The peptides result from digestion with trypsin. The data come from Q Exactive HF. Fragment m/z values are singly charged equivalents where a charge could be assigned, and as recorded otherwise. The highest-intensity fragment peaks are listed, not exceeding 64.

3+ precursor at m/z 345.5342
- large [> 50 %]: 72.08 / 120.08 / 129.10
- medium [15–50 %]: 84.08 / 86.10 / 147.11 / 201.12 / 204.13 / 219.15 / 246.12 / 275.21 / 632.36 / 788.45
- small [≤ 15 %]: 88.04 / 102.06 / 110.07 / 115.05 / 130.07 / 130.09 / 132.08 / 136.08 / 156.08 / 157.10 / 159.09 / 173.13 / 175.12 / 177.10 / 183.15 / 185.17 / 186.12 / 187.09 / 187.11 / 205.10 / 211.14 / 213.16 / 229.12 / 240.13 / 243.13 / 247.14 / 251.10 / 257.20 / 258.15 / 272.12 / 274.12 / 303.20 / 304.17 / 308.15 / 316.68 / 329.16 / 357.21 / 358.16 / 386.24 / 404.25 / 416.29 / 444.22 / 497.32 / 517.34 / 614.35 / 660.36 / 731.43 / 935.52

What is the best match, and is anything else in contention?
1. VFGVDLEKK (99%)

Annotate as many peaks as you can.
y1 at 147.11, y2 at 275.21, y3 at 404.25, y4 at 517.34, y5 at 632.36, y5^2 at 316.68, y6 at 731.43, y7 at 788.45, y8 at 935.52, b2 at 247.14, b3 at 304.17, y1-18 at 129.10, y1-17 at 130.09, y2-18 at 257.20, y3-18 at 386.24, y5-18 at 614.35, y6-18^2 at 357.21, a2 at 219.15, internal GV at 157.10, internal FG-28 at 177.10, internal DL-28 at 201.12, internal FG at 205.10, internal DL at 229.12, internal EK-18 at 240.13, internal LE at 243.13, internal EK at 258.15, internal GVD at 272.12, internal DLE at 358.16, Imm-V at 72.08, Imm-K-17 at 84.08, Imm-L/I at 86.10, Imm-D at 88.04, Imm-E at 102.06, Imm-F at 120.08

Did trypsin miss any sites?
Number missed: 1, directly after K8.

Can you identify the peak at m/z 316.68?
At m/z 316.68: y5^2, corresponding to the last 5 residues (DLEKK), charge 2+.

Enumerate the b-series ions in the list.
b2 and b3.

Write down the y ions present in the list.
y1, y2, y3, y4, y5, y6, y7 and y8.